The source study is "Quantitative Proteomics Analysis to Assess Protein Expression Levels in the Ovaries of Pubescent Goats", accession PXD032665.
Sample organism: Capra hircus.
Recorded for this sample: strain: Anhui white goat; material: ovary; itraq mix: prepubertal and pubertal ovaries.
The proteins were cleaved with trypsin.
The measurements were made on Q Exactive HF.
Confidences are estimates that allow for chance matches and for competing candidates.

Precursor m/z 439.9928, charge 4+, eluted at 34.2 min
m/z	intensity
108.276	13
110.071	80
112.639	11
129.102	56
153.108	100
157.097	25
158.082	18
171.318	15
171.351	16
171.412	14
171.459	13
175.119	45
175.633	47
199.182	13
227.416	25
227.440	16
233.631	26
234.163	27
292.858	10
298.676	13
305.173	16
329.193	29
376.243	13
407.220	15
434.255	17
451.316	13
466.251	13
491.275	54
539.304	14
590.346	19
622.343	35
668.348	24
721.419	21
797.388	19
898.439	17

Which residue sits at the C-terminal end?
It is arginine (R).

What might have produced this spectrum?
[+304.2054]-EGVIGVTEEQVHR (99%)

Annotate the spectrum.
| m/z | ion |
|---|---|
| 110.071 | imm H |
| 491.275 | b2 |
| 175.119 | y1 |
| 668.348 | y5 |
| 590.346 | b3 |
| 797.388 | y6 |
| 898.439 | y7 |
| 434.255 | b1 |
| 539.304 | y4 |

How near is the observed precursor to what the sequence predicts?
Against the calculated m/z of 439.9928, the error is -0.1 ppm.

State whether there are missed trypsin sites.
Count: 0.